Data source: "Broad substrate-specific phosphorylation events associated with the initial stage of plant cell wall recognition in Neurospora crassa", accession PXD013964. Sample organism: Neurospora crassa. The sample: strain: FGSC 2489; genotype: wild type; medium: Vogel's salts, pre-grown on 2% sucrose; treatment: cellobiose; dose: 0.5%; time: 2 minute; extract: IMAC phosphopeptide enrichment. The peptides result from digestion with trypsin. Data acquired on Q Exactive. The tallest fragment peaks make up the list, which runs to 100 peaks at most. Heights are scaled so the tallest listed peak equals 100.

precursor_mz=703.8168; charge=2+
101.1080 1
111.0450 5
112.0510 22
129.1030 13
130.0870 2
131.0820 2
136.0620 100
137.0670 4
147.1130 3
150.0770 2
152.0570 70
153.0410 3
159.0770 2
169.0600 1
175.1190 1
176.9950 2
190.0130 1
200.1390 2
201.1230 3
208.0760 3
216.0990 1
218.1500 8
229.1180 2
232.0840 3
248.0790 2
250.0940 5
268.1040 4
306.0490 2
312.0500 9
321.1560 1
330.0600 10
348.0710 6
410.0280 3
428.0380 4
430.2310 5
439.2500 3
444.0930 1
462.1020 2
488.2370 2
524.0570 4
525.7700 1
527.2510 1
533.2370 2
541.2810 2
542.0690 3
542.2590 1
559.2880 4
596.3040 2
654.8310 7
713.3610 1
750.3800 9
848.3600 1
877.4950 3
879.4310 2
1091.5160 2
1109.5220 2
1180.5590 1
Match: KAGSSQPGPS[Phospho]PDAK, very strong, 99%
Precursor error: -3.4 ppm; Share of listed intensity explained: 20%; Bonds covered: 6 of 13; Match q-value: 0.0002; Taxon: Neurospora crassa
Peak identities:
a_1	101.1080
y_1-H2O	129.1030
y_1-NH3	130.0870
y_1	147.1130
b_2	200.1390
y_2-NH3	201.1230
y_2	218.1500
y_4	430.2310
b_6-H2O	541.2810
b_6-NH3	542.2590
b_6	559.2880
y_6-H3PO4	596.3040
parent-H3PO4²⁺	654.8310
b_8	713.3610
y_8-H3PO4	750.3800
y_8	848.3600
b_10-H3PO4	879.4310
b_12-H3PO4	1091.5160
y_12-H3PO4	1109.5220
y_13-H3PO4	1180.5590